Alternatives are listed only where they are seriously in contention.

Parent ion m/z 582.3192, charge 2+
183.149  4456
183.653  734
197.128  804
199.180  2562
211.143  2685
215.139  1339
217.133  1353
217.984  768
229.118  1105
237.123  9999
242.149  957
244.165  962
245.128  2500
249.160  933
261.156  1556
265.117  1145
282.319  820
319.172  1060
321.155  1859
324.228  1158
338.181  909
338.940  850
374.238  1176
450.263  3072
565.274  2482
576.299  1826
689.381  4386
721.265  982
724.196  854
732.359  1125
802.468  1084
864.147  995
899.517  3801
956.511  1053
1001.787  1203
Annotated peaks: {"internal PL-28": 183.149, "internal PL": 211.143, "internal DI": 229.118, "a2": 237.123, "y2": 261.156, "b2": 265.117, "internal PLI": 324.228, "y3": 374.238, "y8(2+)": 450.263, "y5": 576.299, "y6": 689.381, "y7": 802.468, "y8": 899.517}
Top candidate: TYPLISDINK
Match probability: 99%
Monoisotopic mass: 1162.6234 Da
Error: +0.4 ppm
Bonds covered: 6 of 9
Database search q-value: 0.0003
Taxon: Chlorobaculum tepidum
Neutral mass: 1162.624 Da
Termini: one end was not made by the enzyme
Order not shown by the fragments: T1-Y2, S6-D7, N9-K10

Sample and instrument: Organism: Chlorobaculum tepidum TLS. Conditions of this sample: material: whole cell lysate; time: 40 hours post incubation. The sample was digested using trypsin. These are HCD spectra.